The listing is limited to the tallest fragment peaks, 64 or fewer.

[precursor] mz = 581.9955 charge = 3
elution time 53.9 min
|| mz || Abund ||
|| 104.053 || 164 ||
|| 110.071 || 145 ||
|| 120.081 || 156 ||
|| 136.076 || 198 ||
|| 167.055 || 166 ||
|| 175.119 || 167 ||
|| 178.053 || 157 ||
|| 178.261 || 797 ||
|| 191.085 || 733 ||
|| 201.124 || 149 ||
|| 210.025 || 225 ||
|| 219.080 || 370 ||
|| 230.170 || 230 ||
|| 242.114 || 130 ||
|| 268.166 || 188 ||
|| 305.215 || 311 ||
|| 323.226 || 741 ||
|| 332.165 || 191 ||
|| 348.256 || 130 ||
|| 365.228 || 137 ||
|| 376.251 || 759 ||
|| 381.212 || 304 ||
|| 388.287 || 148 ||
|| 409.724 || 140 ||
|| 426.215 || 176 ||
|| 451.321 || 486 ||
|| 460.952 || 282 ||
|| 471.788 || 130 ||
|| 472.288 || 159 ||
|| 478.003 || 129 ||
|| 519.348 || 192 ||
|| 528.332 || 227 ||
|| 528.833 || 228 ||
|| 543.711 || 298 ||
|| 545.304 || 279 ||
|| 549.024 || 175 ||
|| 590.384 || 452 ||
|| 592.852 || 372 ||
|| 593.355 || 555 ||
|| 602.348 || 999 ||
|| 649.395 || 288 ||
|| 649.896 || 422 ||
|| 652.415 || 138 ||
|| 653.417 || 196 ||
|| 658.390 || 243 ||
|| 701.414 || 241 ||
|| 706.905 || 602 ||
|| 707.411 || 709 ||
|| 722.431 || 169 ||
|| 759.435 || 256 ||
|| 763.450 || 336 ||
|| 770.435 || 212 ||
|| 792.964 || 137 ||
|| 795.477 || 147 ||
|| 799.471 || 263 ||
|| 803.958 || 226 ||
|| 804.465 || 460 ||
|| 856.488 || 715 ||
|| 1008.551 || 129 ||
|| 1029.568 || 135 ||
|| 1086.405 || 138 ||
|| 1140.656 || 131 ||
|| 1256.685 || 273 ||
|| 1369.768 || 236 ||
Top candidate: M(ox)ALDIEIATYRK(tmtpro) - 99%
Modified residues: oxidation on M1 and a TMTpro tag on K12 | Calculated mass: 1742.9561 Da | Error: +4.9 ppm | Share of listed intensity explained: 32% | Bond coverage: 7 of 11 | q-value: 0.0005
Peak annotations:
- 191.09: a2
- 707.41: y9++ iso1
- 706.91: y9++
- 451.32: y1
- 649.90: y8++ iso1
- 592.85: y7++
- 219.08: b2
- 763.45: y10++
- 305.22: intact tag
- 649.40: y8++
- 528.83: y6++ iso1
- 528.33: y6++
- 136.08: Y immonium
- 332.17: b3
- 268.17: b3-CH4SO
- 104.05: M immonium
- 471.79: y5++

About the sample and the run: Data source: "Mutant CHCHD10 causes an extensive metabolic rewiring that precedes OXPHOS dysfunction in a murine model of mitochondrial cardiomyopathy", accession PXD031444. The sample is from Mus musculus. Sample details: material: heart. The enzyme used for digestion was trypsin. Instrument: Orbitrap Fusion Lumos, HCD.